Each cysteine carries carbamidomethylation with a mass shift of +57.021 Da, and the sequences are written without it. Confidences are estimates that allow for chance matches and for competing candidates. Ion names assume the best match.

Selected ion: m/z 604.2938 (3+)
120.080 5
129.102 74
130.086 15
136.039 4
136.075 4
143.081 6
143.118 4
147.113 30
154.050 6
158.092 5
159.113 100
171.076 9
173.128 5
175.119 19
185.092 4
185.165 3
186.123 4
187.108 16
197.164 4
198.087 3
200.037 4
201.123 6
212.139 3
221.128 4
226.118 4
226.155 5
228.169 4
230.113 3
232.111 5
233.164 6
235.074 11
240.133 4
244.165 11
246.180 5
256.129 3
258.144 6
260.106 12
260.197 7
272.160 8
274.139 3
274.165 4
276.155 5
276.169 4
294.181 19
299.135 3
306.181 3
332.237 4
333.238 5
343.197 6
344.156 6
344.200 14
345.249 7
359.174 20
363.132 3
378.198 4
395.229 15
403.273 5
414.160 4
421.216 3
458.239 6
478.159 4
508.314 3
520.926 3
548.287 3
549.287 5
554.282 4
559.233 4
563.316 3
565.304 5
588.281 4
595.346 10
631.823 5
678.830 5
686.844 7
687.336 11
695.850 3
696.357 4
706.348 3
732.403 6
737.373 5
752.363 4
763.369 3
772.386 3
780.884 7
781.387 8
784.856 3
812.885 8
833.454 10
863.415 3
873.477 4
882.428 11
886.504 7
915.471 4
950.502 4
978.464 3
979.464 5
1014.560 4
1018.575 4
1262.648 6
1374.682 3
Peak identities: 147.113 y1 +K, 294.181 y2 +F, 395.229 y3 +T, 508.314 y4 +I, 595.346 y5 +S, 732.403 y6 +H, 833.454 y7 +T, 1018.575 y9 +GK, 1262.648 y11 +DE, 631.823 y11++, 695.850 y12++ +Q, 812.885 y14++ +SM[Oxidation], 187.108 b2 +SV, 274.139 b3 +S, 129.102 y1-H2O, 130.086 y1-NH3, 276.169 y2-H2O, 378.198 y3-NH3, 565.304 y10-H2O++, 686.844 y12-H2O++, 687.336 y12-NH3++, 780.884 y14-CH4SO++, 256.129 b3-H2O, 159.113 a2, 363.132 int(SM[Oxidation]Q), 478.159 int(SM[Oxidation]QD), 120.080 imm. F, 696.357 y12++ M+1, 781.387 y14-CH4SO++ M+1
Peptide candidates:
1. SVSM[Oxidation]QDEGKTHSITFK, probability 99%
PTMs: oxidation on M4; Calculated mass: 1809.8567 Da; Explained intensity: 51%; Taxon: Homo sapiens; Neutral mass: 1809.860 Da

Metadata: The material is from Homo sapiens. Conditions of this sample: clinical group: histologically normal; time: fetal; material: heart; extract: basic reversed-phase peptide fractionation; method: basic reversed-phase fractionation, LTQ Orbitrap Elite; fraction: 25. The protease used was trypsin. MS2 fragmentation method: HCD.